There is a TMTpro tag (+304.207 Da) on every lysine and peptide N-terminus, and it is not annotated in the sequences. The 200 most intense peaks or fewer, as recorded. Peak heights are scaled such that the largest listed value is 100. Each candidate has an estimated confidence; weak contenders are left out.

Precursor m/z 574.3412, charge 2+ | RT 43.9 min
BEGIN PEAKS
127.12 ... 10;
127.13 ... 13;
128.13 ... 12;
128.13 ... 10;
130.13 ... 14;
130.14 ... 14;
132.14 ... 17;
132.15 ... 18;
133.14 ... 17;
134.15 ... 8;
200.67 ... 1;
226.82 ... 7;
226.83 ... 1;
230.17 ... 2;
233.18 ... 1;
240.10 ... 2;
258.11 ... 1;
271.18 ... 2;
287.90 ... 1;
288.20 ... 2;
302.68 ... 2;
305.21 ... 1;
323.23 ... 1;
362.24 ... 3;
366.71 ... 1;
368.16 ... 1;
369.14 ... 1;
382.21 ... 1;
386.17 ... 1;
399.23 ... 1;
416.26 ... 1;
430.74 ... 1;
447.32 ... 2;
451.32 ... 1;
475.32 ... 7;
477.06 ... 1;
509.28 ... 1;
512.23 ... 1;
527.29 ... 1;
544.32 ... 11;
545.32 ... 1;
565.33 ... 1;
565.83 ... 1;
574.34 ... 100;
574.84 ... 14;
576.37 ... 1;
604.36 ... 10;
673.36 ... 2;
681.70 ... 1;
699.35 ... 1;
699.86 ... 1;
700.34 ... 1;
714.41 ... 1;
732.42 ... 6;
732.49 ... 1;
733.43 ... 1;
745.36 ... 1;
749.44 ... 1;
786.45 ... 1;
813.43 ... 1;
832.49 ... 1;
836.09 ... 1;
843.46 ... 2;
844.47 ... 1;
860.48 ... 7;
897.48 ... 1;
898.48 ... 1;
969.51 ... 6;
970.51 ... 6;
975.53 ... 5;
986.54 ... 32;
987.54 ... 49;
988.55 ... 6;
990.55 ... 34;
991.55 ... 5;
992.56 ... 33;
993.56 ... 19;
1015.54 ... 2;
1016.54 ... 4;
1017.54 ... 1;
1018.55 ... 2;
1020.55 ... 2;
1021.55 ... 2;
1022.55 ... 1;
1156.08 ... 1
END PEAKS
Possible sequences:
1. GIEQQLR (firm)
PTMs: only the fixed ones; Formula: C43[13C]7H87N13[15N]2O15; Share of listed intensity explained: 56%; Cleavages seen: 5 of 6; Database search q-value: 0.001; Protein: Type I restriction enzyme endonuclease subunit (hsdR, Q6MH63); Protein positions: 178-184; Protein's organism: Bdellovibrio bacteriovorus; Residues whose order the peaks leave open: L6-R7
Ions assigned:
reporter ion: 127.12
reporter ion: 127.13
reporter ion: 128.13
reporter ion: 128.13
reporter ion: 130.13
reporter ion: 130.14
reporter ion: 132.14
reporter ion: 132.15
reporter ion: 133.14
reporter ion: 134.15
y2-17: 271.18
y2: 288.20
whole tag: 305.21
b1: 362.24
internal EQQ-18: 368.16
internal EQQ: 386.17
y3-17: 399.23
y3: 416.26
a2: 447.32
b2: 475.32
y4-17: 527.29
y4: 544.32
y4+i: 545.32
parent-18(2+): 565.33
parent-17(2+): 565.83
parent(2+): 574.34
parent(2+)+i: 574.84
a3: 576.37
b3: 604.36
y5: 673.36
b4-18: 714.41
b4: 732.42
b4+i: 733.43
y6: 786.45
a5: 832.49
b5: 860.48

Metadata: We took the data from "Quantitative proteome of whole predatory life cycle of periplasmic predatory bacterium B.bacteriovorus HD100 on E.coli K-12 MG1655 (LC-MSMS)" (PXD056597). Organism of origin: Bdellovibrio bacteriovorus HD100. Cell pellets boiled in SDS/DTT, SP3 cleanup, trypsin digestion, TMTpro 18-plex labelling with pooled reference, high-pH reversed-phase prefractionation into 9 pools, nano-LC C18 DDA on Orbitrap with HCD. Sample details: strain: HD100 and K-12 MG1655; material: cell pellet; genotype: wild type; medium: Ca/HEPES buffer. Protease: trypsin. The spectra were recorded on Orbitrap Fusion Lumos.